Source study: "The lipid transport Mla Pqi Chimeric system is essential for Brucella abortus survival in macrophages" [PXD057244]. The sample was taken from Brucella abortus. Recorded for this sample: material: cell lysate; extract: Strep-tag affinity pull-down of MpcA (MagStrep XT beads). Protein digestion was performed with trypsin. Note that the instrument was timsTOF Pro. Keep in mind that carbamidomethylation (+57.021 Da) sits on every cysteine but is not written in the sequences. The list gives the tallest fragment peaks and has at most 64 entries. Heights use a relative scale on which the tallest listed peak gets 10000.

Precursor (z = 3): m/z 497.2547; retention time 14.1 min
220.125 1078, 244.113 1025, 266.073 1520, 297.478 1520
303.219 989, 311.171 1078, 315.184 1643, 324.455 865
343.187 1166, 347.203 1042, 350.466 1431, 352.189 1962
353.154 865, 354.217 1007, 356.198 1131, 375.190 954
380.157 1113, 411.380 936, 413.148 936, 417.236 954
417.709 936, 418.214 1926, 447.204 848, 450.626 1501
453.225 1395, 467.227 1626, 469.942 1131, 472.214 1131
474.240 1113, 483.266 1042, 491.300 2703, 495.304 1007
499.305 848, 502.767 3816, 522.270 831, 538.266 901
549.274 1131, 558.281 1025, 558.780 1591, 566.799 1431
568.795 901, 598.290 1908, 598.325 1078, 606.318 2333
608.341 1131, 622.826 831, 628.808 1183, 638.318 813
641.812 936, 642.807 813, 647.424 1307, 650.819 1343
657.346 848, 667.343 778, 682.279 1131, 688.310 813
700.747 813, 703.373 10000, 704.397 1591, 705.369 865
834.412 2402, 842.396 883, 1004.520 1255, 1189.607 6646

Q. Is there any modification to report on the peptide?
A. The answer is no.

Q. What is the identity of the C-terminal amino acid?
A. Arginine, written R.

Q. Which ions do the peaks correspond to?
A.
m/z 491.300: y4
m/z 606.318: y5
m/z 703.373: y6
m/z 352.189: y6++
m/z 834.412: y7
m/z 417.709: y7++
m/z 1004.520: y9
m/z 502.767: y9++
m/z 566.799: y10++
m/z 1189.607: y11
m/z 343.187: y6-H2O++
m/z 558.281: y10-NH3++
m/z 650.819: y12-NH3++
m/z 638.318: b7-H2O

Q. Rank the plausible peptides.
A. ATQGQGLMPDKTSR [confident]

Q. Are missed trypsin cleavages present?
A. 1 missed, following K11.

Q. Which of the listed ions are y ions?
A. y4, y5, y6, y7, y9, y10 and y11.